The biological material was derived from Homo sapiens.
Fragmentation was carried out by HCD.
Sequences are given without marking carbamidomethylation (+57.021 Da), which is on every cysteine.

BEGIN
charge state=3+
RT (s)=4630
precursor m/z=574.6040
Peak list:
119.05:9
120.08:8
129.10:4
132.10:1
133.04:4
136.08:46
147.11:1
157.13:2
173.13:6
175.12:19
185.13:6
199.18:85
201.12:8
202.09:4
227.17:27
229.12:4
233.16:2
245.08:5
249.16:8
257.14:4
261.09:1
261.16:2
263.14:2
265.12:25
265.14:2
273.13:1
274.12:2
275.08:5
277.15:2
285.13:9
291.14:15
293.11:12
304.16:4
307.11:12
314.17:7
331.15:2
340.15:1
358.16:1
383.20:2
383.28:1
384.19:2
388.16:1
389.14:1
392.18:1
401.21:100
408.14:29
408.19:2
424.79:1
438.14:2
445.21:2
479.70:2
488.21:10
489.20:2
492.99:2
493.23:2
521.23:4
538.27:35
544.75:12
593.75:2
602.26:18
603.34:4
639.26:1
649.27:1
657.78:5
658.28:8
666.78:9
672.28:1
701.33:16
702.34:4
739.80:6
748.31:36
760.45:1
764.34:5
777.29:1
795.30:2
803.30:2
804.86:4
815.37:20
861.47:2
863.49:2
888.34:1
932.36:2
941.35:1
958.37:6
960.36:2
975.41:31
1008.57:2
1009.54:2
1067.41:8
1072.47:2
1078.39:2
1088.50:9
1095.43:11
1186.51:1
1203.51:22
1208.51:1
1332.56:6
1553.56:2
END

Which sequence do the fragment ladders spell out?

A neutral mass of 1720.790 Da follows from the precursor at m/z 574.6040 with charge 3+.

We read the y series from the C-terminus, starting from water plus a proton (19.018):
y1 175.12: +156.10 = R
y2 304.16: +129.04 = E
y3 401.21: +97.05 = P
y4 538.27: +137.06 = H
y5 701.33: +163.06 = Y
y6 815.37: +114.04 = N
y7 975.41: +160.04 = C(+57.02)
y8 1088.50: +113.09 = L/I
y9 1203.51: +115.01 = D
y10 1332.56: +129.05 = E
Interval from the last y ion to the full peptide (MH+): 389.24 = a gap that this step does not resolve

Putting the steps together: [389.24 Da]EDLCNYHPER. This is not a full sequence. Any L could be I.

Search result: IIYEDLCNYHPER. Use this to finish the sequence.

389.24 = IIY (calculated 389.231)
The peptide's calculated mass is 1720.788 Da.

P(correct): 99%
Marked peaks: 175.12 -> y1; 304.16 -> y2; 401.21 -> y3; 538.27 -> y4; 701.33 -> y5; 815.37 -> y6; 408.19 -> y6^2+; 975.41 -> y7; 488.21 -> y7^2+; 1088.50 -> y8; 544.75 -> y8^2+; 1203.51 -> y9; 602.26 -> y9^2+; 1332.56 -> y10; 666.78 -> y10^2+; 748.31 -> y11^2+; 804.86 -> y12^2+; 227.17 -> b2; 383.20 -> y3-18; 384.19 -> y3-17; 958.37 -> y7-17; 479.70 -> y7-17^2+; 1186.51 -> y9-17; 593.75 -> y9-17^2+; 657.78 -> y10-18^2+; 658.28 -> y10-17^2+; 739.80 -> y11-17^2+; 199.18 -> a2; 201.12 -> DL-28 internal; 229.12 -> DL internal; 245.08 -> ED internal; 249.16 -> IY-28 internal; 265.12 -> YE-28 internal; 274.12 -> LC internal; 275.08 -> CN internal; 277.15 -> IY internal; 293.11 -> YE internal; 340.15 -> EDL-18 internal; 358.16 -> EDL internal; 388.16 -> LCN internal; 389.14 -> DLC internal; 408.14 -> YED internal; 438.14 -> CNY internal; 133.04 -> imm C(cam); 136.08 -> imm Y